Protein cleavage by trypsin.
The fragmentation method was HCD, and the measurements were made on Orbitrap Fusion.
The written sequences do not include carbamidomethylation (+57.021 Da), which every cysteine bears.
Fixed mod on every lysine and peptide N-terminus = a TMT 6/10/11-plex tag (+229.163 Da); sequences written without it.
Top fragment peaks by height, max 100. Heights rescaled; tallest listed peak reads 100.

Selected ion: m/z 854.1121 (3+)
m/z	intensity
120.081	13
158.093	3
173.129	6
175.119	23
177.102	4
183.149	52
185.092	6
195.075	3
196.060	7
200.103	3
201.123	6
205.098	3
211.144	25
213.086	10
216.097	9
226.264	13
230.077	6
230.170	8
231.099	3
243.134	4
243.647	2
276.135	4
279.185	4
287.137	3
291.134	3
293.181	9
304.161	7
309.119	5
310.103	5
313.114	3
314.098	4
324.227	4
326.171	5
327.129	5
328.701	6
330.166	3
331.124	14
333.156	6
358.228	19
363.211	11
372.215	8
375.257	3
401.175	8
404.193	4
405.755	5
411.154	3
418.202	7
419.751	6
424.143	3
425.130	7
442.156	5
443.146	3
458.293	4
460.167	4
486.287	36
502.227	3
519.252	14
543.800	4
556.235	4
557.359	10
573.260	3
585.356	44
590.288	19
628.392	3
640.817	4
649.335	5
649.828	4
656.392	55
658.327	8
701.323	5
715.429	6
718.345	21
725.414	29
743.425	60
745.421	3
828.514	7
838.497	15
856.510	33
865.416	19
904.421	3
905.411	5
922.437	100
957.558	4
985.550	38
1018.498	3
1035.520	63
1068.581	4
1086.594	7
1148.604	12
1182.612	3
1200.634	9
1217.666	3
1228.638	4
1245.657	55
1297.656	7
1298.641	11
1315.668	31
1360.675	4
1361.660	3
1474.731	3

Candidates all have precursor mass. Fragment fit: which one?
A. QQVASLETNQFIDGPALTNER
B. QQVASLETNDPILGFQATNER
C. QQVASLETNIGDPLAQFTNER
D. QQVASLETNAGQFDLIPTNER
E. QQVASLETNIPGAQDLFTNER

Chosen: B (QQVASLETNDPILGFQATNER).

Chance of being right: 99%
Matched peaks: Imm-F (120.08) | y1-NH3 (158.09) | internal SL-CO (173.13) | y1 (175.12) | internal GF-CO (177.10) | internal PI-CO (183.15) | internal DP-CO (185.09) | internal QA (200.10) | internal SL (201.12) | internal GF (205.10) | internal PI (211.14) | internal DP (213.09) | internal TN (216.10) | internal ND (230.08) | cleaved tag (230.17) | internal ET (231.10) | internal LE (243.13) | internal FQ (276.14) | y2-NH3 (287.14) | y2 (304.16) | internal TND-H2O (313.11) | internal PIL (324.23) | internal DPI (326.17) | internal NDP (327.13) | internal SLE (330.17) | internal TND (331.12) | internal GFQ (333.16) | b1 (358.23) | y3-NH3 (401.18) | internal GFQA (404.19) | y3 (418.20) | a2 (458.29) | internal ETND (460.17) | b2 (486.29) | y4-NH3 (502.23) | y4 (519.25) | a3 (557.36) | y5-NH3 (573.26) | b3 (585.36) | y5 (590.29) | b4 (656.39) | y6-NH3 (701.32) | a5 (715.43) | y6 (718.35) | b5-H2O (725.41) | b5 (743.43) | a6 (828.51) | b6-H2O (838.50) | b6 (856.51) | y7 (865.42) | y8-H2O (904.42) | y8-NH3 (905.41) | y8 (922.44) | a7 (957.56) | b7 (985.55) | y9-NH3 (1018.50) | y9 (1035.52) | b8-H2O (1068.58) | b8 (1086.59) | y10 (1148.60) | b9 (1200.63) | y11-NH3 (1228.64) | y11 (1245.66) | b10-H2O (1297.66) | b10-NH3 (1298.64) | b10 (1315.67) | y12 (1360.68) | y13 (1474.73)